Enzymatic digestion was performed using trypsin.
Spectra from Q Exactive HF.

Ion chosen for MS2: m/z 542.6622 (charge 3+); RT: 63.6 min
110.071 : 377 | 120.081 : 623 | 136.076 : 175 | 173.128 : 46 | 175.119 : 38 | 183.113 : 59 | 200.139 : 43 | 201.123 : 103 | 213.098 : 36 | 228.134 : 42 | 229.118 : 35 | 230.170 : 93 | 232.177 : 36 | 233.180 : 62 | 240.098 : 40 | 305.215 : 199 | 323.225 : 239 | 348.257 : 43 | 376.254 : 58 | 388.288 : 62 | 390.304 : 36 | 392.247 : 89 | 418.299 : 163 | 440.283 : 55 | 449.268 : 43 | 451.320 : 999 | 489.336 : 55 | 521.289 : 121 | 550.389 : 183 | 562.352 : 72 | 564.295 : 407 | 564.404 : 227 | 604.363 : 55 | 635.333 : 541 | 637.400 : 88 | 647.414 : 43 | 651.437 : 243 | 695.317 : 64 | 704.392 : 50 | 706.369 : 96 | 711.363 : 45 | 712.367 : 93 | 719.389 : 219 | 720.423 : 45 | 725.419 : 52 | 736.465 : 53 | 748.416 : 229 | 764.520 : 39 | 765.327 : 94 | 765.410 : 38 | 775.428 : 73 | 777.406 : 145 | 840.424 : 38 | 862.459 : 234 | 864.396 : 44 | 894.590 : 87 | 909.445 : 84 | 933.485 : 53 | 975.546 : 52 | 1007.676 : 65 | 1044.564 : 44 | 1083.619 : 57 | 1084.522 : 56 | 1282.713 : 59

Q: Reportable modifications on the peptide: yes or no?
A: Yes, the following: a TMTpro tag on the N-terminus and a TMTpro tag on K9.

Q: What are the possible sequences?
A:
* [TMTpro]-SENLNLSIK[TMTpro] | very high

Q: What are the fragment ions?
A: intact tag at 305.215, b1 at 392.247, y1 at 451.320, b2 at 521.289, y2 at 564.404, b3 at 635.333, y3 at 651.437, a4 at 720.423, b4 at 748.416, y4 at 764.520, b5 at 862.459, b6 at 975.546, b7-H2O at 1044.564